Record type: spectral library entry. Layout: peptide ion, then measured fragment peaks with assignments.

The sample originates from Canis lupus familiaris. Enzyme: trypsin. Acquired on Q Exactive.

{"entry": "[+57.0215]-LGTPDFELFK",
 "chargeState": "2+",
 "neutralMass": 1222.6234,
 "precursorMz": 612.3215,
 "peaks": {"143.118": [1.00, "a1"],"228.135": [0.23, "b2"],"120.081": [0.18, "immonium F"],"237.123": 0.17,"895.456": [0.14, "y7"],"110.072": 0.13,"489.198": [0.11, "internal-PDFE"],"147.113": [0.11, "y1"],"129.103": [0.10, "y1-H2O"],"294.181": [0.10, "y2"],"213.087": [0.08, "internal-PD"],"200.140": [0.08, "a2"],"683.378": [0.08, "y5"],"227.200": 0.07,"133.086": 0.07,"130.087": [0.07, "y1-NH3"],"552.294": 0.07,"360.156": [0.06, "internal-PDF"],"602.283": [0.06, "internal-PDFEL"],"136.076": 0.06,"407.266": [0.05, "y3"],"235.120": 0.05,"1053.529": [0.05, "y9"],"448.231": [0.05, "y7 2+"],"277.117": [0.05, "internal-FE"],"265.119": 0.04,"798.403": [0.04, "y6"],"1035.523": [0.04, "y9-H2O"],"183.113": 0.04,"996.513": [0.03, "y8"],"461.202": [0.03, "internal-TPDF"],"536.311": [0.03, "y4"],"283.175": 0.03,"101.072": 0.03,"742.338": 0.03,"390.203": [0.03, "internal-FEL"],"629.256": 0.03,"329.182": [0.02, "b3"],"238.155": 0.02,"357.069": 0.02,"518.263": [0.02, "y9-H2O 2+"],"256.165": 0.02,"166.061": 0.02,"574.286": 0.02,"524.262": 0.02,"159.077": [0.02, "internal-GT"],"185.092": [0.02, "internal-PD-CO"],"199.170": 0.02,"749.347": [0.02, "internal-PDFELF"],"1054.517": 0.02,"125.071": 0.02,"102.055": [0.02, "immonium E"],"356.071": 0.02,"721.350": 0.02,"192.102": 0.02,"276.171": [0.02, "y2-H2O"],"1188.599": 0.02,"590.245": 0.02,"228.170": 0.01,"589.340": 0.01}}
Confidence in the match: 85%

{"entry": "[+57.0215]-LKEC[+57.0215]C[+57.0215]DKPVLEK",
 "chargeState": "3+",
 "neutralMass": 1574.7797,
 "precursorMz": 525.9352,
 "peaks": {"129.103": [1.00, "y1-H2O"],"143.118": [0.98, "a1"],"130.086": [0.30, "y1-NH3"],"147.113": [0.28, "y1"],"585.361": [0.20, "y5"],"258.145": [0.20, "y2-H2O"],"141.102": [0.19, "b2-H2O 2+"],"169.134": [0.17, "internal-PV-CO"],"197.129": [0.15, "internal-PV"],"389.240": [0.12, "y3"],"276.156": [0.11, "y2"],"240.135": 0.10,"703.347": [0.09, "y11 2+"],"102.055": [0.07, "immonium E"],"310.212": [0.07, "internal-PVL"],"630.291": [0.06, "y10-H2O 2+"],"439.255": [0.06, "internal-PVLE"],"133.043": [0.06, "immonium C(cam)"],"129.066": 0.05,"639.296": [0.05, "y10 2+"],"254.186": 0.05,"226.119": 0.05,"693.235": 0.05,"169.097": 0.04,"144.103": 0.04,"821.327": 0.04,"299.209": [0.04, "b2"],"186.124": 0.04,"276.066": [0.04, "internal-C[+57.0215]D"],"293.185": [0.04, "y5 2+"],"120.081": 0.04,"436.098": [0.04, "internal-C[+57.0215]C[+57.0215]D"],"988.515": [0.04, "y8"],"574.777": [0.04, "y9 2+"],"272.070": [0.04, "internal-EC[+57.0215]-H2O"],"341.093": 0.03,"204.133": 0.03,"713.466": [0.03, "y6"],"290.081": [0.03, "internal-EC[+57.0215]"],"147.076": 0.03,"282.182": [0.03, "b2-NH3"],"243.135": [0.03, "internal-LE"],"488.310": [0.03, "y4"],"658.805": 0.03,"195.113": 0.03,"113.108": 0.03,"1130.509": 0.03,"110.072": 0.03,"215.139": [0.03, "internal-LE-CO"],"863.326": 0.03,"321.068": [0.03, "internal-C[+57.0215]C[+57.0215]"],"227.200": 0.02,"580.280": 0.02,"386.149": 0.02,"286.140": 0.02,"268.129": 0.02,"428.249": [0.02, "b3"],"567.347": [0.02, "y5-H2O"],"828.476": [0.02, "y7"],"237.160": 0.02,"991.420": 0.02,"404.159": [0.02, "internal-C[+57.0215]DK"],"222.124": 0.02,"244.129": [0.02, "internal-DK"]}}
Confidence in the match: 85%